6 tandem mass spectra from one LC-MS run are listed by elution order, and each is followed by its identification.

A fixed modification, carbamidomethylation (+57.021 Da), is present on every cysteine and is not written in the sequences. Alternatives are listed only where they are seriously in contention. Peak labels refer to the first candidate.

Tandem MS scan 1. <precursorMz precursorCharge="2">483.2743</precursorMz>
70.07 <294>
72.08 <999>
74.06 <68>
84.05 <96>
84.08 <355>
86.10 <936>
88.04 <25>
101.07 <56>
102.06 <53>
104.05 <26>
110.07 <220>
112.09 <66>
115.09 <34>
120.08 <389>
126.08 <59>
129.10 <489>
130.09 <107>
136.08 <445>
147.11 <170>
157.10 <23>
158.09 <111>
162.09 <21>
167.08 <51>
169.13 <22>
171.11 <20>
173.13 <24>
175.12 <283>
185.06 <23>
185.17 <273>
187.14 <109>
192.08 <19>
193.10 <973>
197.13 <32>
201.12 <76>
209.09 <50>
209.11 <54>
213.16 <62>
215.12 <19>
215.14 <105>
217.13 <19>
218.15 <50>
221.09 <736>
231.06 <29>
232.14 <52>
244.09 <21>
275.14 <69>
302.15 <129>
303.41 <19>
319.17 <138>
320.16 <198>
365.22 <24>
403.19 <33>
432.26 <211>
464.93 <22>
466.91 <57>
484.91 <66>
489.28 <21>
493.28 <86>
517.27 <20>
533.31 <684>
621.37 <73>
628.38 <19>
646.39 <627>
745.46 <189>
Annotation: 72.08 = Imm-V | 74.06 = Imm-T | 86.10 = Imm-L/I | 112.09 = Imm-R-NH3 | 136.08 = Imm-Y | 158.09 = y1-NH3 | 173.13 = int IS-CO | 175.12 = y1 | 185.17 = int VI-CO | 187.14 = int IT-CO | 193.10 = a2 | 197.13 = int IT-H2O | 201.12 = int IS | 213.16 = int VI | 215.12 = y2-NH3 | 215.14 = int IT | 221.09 = b2 | 232.14 = y2 | 319.17 = y3 | 320.16 = b3 | 432.26 = y4 | 533.31 = y5 | 628.38 = y6-H2O | 646.39 = y6 | 745.46 = y7
Interpretation: GYVITISGR
Confidence: firm, 99%
Modifications: none
Calculated monoisotopic mass: 964.5342 Da
Bond coverage: 7 of 8
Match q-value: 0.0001
Source protein: HotDog ACOT-type domain-containing protein (ACOT7, A0ABI8AFG7)
Location: 326-334
Taxon: Felis catus
Neutral mass: 964.534 Da

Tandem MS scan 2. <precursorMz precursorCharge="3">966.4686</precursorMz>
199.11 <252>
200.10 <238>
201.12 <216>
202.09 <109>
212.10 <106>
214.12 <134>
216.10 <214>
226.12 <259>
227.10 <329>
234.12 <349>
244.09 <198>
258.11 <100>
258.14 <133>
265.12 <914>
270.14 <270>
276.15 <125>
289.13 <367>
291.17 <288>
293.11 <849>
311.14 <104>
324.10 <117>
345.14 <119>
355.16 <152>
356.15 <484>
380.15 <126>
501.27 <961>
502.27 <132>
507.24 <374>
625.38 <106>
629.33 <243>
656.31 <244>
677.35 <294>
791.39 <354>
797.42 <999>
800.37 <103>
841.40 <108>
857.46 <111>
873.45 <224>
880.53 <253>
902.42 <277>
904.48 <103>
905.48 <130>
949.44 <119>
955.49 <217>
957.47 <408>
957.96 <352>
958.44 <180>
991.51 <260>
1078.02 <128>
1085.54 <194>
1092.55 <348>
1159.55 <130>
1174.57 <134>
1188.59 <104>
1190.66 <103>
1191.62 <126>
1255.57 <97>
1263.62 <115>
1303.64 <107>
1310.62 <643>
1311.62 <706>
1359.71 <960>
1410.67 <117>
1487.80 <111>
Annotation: 258.14 = int GLS | 265.12 = a2 | 291.17 = y3 | 293.11 = b2 | 345.14 = int SQE | 380.15 = b3 | 507.24 = y5 | 677.35 = y7 | 791.39 = y8 | 904.48 = y9 | 991.51 = y10 | 1078.02 = y20 2+ | 1092.55 = y11 | 1159.55 = y21 2+ | 1191.62 = y12 | 1359.71 = y14 | 1487.80 = y15
Interpretation: YESSLYSQEYCKPAVTSLNGLSEGSK
Confidence: firm, 99%
Modifications: only the fixed ones
Calculated monoisotopic mass: 2896.3437 Da
Bond coverage: 14 of 25
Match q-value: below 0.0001
Source protein: Microtubule associated protein 1B (MAP1B, A0ABI7Y8G7)
Location: 1165-1190
Taxon: Felis catus
Neutral mass: 2896.384 Da

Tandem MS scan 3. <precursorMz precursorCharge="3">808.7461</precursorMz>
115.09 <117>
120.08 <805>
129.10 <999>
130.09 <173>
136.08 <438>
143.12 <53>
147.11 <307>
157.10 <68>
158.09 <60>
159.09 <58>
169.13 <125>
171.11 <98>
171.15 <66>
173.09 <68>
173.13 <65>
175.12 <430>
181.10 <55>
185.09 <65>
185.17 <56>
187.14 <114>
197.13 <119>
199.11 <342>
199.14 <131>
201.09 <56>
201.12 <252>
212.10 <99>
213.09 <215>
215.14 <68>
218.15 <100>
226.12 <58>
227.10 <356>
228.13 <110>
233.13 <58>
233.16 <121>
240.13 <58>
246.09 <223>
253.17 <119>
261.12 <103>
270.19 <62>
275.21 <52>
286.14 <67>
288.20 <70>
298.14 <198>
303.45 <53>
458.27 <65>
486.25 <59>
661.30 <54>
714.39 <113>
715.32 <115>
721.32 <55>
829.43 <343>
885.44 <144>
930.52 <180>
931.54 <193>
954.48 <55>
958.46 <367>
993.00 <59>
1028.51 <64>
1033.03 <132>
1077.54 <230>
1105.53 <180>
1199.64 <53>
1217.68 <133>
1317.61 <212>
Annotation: 115.09 = a2 | 129.10 = y1-H2O | 130.09 = y1-NH3 | 147.11 = y1 | 240.13 = b3 | 275.21 = y2 | 885.44 = y15 2+ | 993.00 = y18 2+ | 1028.51 = y19 2+
Interpretation: AAPEAGGTPSSDAIHRLEEEMKK
Confidence: good, 90%
Modifications: none
Calculated monoisotopic mass: 2423.1751 Da
Bond coverage: 6 of 22
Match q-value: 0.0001
Source protein: Coronin (CORO1A, A0ABI7ZW80)
Location: 430-452
Taxon: Felis catus
Neutral mass: 2423.216 Da

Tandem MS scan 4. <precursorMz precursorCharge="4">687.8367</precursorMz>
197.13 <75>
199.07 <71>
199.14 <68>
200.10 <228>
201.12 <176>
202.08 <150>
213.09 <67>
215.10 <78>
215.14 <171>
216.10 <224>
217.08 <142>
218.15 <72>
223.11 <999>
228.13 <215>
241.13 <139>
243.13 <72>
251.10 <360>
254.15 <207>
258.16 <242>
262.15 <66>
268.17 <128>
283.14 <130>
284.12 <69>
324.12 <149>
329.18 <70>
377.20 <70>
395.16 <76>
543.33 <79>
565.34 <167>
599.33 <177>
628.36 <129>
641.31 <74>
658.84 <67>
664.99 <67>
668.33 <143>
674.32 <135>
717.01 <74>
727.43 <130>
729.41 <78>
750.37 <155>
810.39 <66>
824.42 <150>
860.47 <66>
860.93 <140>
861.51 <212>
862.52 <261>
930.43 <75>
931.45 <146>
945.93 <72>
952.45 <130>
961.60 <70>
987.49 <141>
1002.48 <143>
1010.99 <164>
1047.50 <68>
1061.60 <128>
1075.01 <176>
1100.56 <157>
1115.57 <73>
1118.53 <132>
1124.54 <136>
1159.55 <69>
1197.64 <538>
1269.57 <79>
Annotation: 223.11 = a2 | 251.10 = b2 | 268.17 = int GLP | 329.18 = int VQT | 543.33 = y5 | 599.33 = y11 2+ | 658.84 = y12-H2O 2+ | 717.01 = y19 3+ | 824.42 = y8 | 987.49 = y9 | 1002.48 = y18-NH3 2+ | 1010.99 = y18 2+ | 1075.01 = y19 2+ | 1100.56 = y10 | 1115.57 = y20-H2O 2+ | 1124.54 = y20 2+ | 1159.55 = y21-NH3 2+ | 1197.64 = y11
Interpretation: SYYSVQTAEWQAHPLYGSHTGLPR
Confidence: good, 90%
Modifications: none
Calculated monoisotopic mass: 2747.3092 Da
Bond coverage: 9 of 23
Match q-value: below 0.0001
Source protein: Prenylcysteine lyase domain-containing protein (PCYOX1L, A0ABI7Z954)
Location: 413-436
Taxon: Felis catus
Neutral mass: 2747.318 Da

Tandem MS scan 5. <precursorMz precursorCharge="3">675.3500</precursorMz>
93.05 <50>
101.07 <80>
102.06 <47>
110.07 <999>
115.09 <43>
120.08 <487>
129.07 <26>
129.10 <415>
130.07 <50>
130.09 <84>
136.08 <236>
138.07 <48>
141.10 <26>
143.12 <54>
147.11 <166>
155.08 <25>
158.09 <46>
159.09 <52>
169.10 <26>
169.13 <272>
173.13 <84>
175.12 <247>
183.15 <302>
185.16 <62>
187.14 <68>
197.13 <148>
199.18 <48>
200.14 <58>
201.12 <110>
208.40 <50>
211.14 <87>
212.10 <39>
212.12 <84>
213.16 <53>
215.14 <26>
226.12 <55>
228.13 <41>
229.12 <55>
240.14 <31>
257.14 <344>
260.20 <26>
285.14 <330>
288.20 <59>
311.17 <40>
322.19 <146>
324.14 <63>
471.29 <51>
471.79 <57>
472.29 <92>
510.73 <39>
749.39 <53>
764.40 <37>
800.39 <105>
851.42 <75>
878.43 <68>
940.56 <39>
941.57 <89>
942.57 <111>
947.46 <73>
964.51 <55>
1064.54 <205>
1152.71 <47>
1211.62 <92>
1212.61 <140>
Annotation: 101.07 = Imm-Q | 102.06 = Imm-E | 120.08 = Imm-F | 136.08 = Imm-Y | 158.09 = y1-NH3 | 175.12 = y1 | 187.14 = a2 | 197.13 = b2-H2O | 215.14 = b2 | 228.13 = y4-NH3 2+ | 472.29 = y4 | 764.40 = y6 | 800.39 = b7 | 851.42 = y7 | 947.46 = b8 | 964.51 = y8
Interpretation: TLRGQEDFILSYEPVTR
Confidence: firm, 99%
Modifications: none
Calculated monoisotopic mass: 2023.0375 Da
Bond coverage: 8 of 16
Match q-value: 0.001
Source protein: Discs large MAGUK scaffold protein 2 (DLG2, A0ABI7Z6U2)
Location: 640-656
Taxon: Felis catus
Neutral mass: 2023.028 Da

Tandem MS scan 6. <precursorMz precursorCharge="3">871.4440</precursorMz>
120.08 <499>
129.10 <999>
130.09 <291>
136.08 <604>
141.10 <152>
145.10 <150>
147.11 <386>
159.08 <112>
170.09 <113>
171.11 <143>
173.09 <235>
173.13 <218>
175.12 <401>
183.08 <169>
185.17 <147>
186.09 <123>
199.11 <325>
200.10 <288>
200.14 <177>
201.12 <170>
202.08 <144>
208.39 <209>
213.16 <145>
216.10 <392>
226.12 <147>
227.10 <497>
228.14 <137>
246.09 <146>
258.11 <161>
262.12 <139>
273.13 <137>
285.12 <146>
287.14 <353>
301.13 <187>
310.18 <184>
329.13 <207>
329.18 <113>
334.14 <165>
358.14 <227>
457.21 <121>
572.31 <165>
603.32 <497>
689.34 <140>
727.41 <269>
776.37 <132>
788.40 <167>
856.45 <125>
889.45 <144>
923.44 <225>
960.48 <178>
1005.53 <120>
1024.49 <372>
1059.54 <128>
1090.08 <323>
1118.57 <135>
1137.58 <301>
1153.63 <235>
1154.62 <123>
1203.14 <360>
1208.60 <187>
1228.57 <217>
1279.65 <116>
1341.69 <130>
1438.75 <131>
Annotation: 129.10 = y1-H2O | 130.09 = y1-NH3 | 145.10 = a2 | 147.11 = y1 | 173.09 = b2 | 287.14 = b3 | 329.18 = int VATG | 358.14 = int PEM | 457.21 = int PEMV | 603.32 = y5 | 788.40 = y7 | 889.45 = y8 | 960.48 = y9 | 1005.53 = b20 2+ | 1118.57 = b22 2+ | 1154.62 = y22-H2O 2+ | 1228.57 = b12
Interpretation: TANLGEEVNKGDILVVATGQPEMVK
Confidence: good, 90%
Modifications: none
Calculated monoisotopic mass: 2611.3527 Da
Bond coverage: 9 of 24
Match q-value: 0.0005
Source protein: C-1-tetrahydrofolate synthase, cytoplasmic (MTHFD1, A0ABI8A560)
Location: 199-223
Taxon: Felis catus
Neutral mass: 2611.310 Da

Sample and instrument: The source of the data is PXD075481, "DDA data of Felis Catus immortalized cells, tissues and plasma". Sample source (organism): Felis catus. Tissue homogenized in 8 M urea, reduced (TCEP), alkylated (iodoacetamide), trypsin digested, C18 cleaned; nanoLC DDA on Q Exactive HF, mostly 4 h gradients, three replicate runs per tissue. Sample details: material: brain tissue; health: healthy. Digestion: trypsin. Spectra were acquired by HCD fragmentation; the instrument was Q Exactive HF.